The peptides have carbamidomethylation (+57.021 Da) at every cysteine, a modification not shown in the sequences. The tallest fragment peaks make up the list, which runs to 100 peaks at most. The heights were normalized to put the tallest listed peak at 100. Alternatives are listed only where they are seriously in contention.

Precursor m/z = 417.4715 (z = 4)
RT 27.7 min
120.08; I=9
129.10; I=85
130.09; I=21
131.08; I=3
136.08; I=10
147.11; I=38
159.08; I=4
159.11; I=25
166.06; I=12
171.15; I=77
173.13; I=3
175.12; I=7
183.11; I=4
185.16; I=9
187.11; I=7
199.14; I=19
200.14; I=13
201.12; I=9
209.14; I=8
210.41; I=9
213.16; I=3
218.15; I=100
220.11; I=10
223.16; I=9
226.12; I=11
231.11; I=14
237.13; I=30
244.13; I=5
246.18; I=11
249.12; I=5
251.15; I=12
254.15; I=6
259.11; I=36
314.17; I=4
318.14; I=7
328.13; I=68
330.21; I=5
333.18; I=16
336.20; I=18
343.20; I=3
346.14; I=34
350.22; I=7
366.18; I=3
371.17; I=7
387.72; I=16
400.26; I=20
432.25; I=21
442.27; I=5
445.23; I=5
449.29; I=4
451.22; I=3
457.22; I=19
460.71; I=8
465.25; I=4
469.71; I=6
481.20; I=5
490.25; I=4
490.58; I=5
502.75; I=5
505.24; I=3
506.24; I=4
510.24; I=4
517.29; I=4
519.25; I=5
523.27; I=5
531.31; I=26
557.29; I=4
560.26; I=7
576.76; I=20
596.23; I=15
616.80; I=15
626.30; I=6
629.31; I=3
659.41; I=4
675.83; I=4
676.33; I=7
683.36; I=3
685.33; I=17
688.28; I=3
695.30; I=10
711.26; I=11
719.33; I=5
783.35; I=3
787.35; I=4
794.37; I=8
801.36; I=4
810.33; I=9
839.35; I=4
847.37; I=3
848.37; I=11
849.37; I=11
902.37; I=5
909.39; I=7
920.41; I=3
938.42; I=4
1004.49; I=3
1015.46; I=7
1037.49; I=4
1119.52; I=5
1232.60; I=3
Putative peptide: VVVHLDDDN[Deamidated]KVVDAK
Posterior probability: 99%
Theoretical neutral mass: 1665.8574 Da
Precursor mass error: -0.3 ppm
Explained intensity: 50%
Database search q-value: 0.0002
Protein: NAD-reducing hydrogenase HoxS subunit beta (hoxH, P22320)
Location: 19-33
Taxon: Cupriavidus necator
Observed mass: 1665.857 Da
Ions assigned: y1-H2O 129.10 | y1-NH3 130.09 | y1 147.11 | a2 171.15 | b2 199.14 | y2-H2O 200.14 | y2-NH3 201.12 | y2 218.15 | internal VVD 314.17 | y6²⁺ 330.21 | y3 333.18 | internal VVH 336.20 | internal N[Deamidated]KV 343.20 | internal VHL 350.22 | internal HLD 366.18 | y7²⁺ 387.72 | y4 432.25 | internal N[Deamidated]KVV 442.27 | y8²⁺ 445.23 | internal VVHL 449.29 | y12³⁺ 457.22 | internal VHLD 465.25 | internal HLDD 481.20 | y13³⁺ 490.25 | y13³⁺+i 490.58 | y9²⁺ 502.75 | y14³⁺ 523.27 | y5 531.31 | y10²⁺ 560.26 | y11²⁺ 616.80 | y6 659.41 | y12-H2O²⁺ 676.33 | y12²⁺ 685.33 | y9 1004.49 | y10 1119.52 | y11 1232.60

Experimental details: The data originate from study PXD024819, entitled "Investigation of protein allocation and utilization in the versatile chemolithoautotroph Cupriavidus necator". Biological source: Cupriavidus necator H16. Conditions of this sample: strain: H16 (DSM 428); genome: GCA_000009285.2; material: whole cells; setting: chemostat steady state; medium: minimal medium, ammonium limitation (fructose carbon source); dilution rate: 0.20 per hour. Proteolysis was carried out with trypsin. MS/MS on Q Exactive HF, fragmentation by HCD.